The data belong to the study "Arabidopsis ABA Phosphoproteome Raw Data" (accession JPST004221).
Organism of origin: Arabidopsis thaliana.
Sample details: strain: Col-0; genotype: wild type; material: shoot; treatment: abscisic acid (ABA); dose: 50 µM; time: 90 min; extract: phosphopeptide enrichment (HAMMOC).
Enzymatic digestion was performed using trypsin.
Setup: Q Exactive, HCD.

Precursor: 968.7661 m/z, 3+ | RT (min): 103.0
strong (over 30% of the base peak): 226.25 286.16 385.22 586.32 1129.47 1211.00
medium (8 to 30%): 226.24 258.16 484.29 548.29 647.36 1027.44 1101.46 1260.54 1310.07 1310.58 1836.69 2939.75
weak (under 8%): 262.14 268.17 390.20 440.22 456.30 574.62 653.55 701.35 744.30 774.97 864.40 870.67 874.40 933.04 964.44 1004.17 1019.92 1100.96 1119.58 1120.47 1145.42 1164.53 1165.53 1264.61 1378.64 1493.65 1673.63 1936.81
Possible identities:
1) VWVVYGFN(deam)GC(cam)EVDDVHYYDPVQDK [90%]
Cleavages seen: 11 of 23; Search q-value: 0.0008
Peak annotations: 286.16 -> b2; 385.22 -> b3; 586.32 -> y5; 1211.00 -> y20²⁺; 1129.47 -> y19²⁺; 1310.58 -> y22²⁺ isotope; 258.16 -> a2; 1260.54 -> y21²⁺; 484.29 -> b4; 1101.46 -> y18²⁺ isotope; 647.36 -> b5; 1310.07 -> y22²⁺; 548.29 -> int(WVVY); 1493.65 -> y12; 390.20 -> y3; 1100.96 -> y18²⁺; 1165.53 -> y9 isotope; 701.35 -> y6; 456.30 -> a4; 1164.53 -> y9; 1120.47 -> y19-H2O²⁺; 440.22 -> int(DPVQ); 262.14 -> y2